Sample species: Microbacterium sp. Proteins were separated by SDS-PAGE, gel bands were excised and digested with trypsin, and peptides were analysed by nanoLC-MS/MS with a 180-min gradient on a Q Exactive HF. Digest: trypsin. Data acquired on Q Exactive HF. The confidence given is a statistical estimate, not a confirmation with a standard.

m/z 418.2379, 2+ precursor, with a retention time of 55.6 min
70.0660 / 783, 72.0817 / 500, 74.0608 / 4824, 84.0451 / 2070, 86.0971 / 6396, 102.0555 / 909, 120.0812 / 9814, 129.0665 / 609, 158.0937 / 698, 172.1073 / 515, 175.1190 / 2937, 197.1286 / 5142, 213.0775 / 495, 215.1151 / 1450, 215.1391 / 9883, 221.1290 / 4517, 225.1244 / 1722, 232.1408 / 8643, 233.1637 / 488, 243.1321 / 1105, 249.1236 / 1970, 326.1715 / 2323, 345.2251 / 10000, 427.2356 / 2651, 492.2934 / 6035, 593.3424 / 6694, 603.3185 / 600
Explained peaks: 345.2251 = y3, 215.1391 = a2, 120.0812 = Imm-F, 232.1408 = y2, 593.3424 = y5, 86.0971 = Imm-L/I, 492.2934 = y4, 74.0608 = Imm-T, 221.1290 = TF-CO internal, 175.1190 = y1, 326.1715 = b3-H2O, 84.0451 = Imm-E-H2O, 249.1236 = TF internal, 225.1244 = b2-H2O, 215.1151 = y2-NH3, 243.1321 = b2, 102.0555 = a1, 158.0937 = y1-NH3
Proposed peptides:
#1 ELTFLGR (secure, 99%)
Modifications: none
Chemical formula: C38H62N10O11
Monoisotopic mass: 834.4600 Da
Precursor mass error: +1.5 ppm
Share of listed intensity explained: 87%
Observed mass: 834.461 Da
Order not shown by the fragments: E1-L2